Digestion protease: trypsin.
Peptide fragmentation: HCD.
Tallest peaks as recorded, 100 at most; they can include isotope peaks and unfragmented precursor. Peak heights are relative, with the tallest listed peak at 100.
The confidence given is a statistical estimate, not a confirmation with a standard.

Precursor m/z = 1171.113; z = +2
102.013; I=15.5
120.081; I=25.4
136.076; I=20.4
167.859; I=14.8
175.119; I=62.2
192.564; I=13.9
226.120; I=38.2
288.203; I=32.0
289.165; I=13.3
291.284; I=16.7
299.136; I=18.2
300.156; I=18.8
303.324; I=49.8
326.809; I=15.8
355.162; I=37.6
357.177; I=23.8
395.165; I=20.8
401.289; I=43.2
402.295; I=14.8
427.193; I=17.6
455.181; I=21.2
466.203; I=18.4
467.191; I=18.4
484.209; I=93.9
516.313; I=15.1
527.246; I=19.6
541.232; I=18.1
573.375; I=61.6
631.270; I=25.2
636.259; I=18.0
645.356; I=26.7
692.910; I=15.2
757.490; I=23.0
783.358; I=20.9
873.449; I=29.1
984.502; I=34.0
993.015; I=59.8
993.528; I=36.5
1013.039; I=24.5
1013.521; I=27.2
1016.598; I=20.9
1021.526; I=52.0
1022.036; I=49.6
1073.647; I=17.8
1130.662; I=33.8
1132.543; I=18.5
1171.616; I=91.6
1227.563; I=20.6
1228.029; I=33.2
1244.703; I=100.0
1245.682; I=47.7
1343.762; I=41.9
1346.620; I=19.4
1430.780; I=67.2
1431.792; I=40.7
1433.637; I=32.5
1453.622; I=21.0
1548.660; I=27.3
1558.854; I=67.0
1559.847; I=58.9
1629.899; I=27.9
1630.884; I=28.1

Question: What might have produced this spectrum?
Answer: (ac)-SAVGPGSNAGASVNGGSATAIATLLR [near certain]

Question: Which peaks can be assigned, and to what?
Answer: 175.119 [y1]; 288.203 [y2]; 299.136 [internal GPGS]; 300.156 [b3]; 357.177 [b4]; 401.289 [y3]; 402.295 [y3+i]; 427.193 [internal PGSNA]; 573.375 [y5]; 757.490 [y7]; 783.358 [b9]; 984.502 [y22-NH3^2]; 993.015 [y22^2]; 1013.039 [y23-NH3^2]; 1016.598 [y10]; 1021.526 [y23^2]; 1022.036 [y23^2+i]; 1073.647 [y11]; 1130.662 [y12]; 1244.703 [y13]; 1343.762 [y14]; 1430.780 [y15]; 1431.792 [y15+i]; 1558.854 [y17]; 1559.847 [y17+i]; 1629.899 [y18]

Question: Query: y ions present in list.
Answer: y1, y2, y3, y5, y7, y10, y11, y12, y13, y14, y15, y17, y18, y22 and y23.